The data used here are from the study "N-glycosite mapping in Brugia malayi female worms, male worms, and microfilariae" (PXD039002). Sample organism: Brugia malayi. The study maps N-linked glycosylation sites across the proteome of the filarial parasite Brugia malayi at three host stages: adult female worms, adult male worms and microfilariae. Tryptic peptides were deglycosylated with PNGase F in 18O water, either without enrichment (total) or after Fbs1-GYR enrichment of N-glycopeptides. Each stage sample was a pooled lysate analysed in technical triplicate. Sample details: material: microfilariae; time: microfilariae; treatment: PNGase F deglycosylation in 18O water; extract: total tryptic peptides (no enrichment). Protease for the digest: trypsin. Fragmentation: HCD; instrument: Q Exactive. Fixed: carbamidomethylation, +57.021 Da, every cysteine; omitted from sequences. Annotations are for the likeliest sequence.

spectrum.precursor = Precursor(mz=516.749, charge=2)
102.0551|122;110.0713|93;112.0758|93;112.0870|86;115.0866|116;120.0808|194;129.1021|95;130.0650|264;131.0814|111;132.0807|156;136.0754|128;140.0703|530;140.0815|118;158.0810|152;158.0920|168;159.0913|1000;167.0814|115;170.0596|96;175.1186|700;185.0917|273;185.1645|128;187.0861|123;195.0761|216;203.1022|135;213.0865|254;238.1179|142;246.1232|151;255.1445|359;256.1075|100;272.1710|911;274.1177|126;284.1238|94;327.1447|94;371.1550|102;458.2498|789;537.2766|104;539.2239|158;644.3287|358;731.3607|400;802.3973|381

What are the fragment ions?
y1 +R 175.1186, y2 +P 272.1710, y3 +W 458.2498, y4 +W 644.3287, y5 +S 731.3607, y6 +A 802.3973, y1-NH3 158.0920, y2-NH3 255.1445, b2-H2O 213.0865, b3-H2O 284.1238, b4-H2O 371.1550, a1 102.0551, a2 203.1022, SW-CO internal 246.1232, SW-H2O internal 256.1075, SW internal 274.1177, immonium R-NH3 112.0870, immonium W 159.0913

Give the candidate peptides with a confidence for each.
ETASWWPR
Reliability: 99%

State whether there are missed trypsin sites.
Missed sites: 0.

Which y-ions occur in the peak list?
y1, y2, y3, y4, y5 and y6.

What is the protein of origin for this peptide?
Hypothetical 19.4 kDa protein ZC395.10 in chromosome III, putative (Bma-daf-41, A0A4E9FFC5), residues 85 to 92 (not unique: other genes encoding it, 1).

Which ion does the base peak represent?
Ion immonium W is the peak at m/z 159.0913: the immonium ion of tryptophan.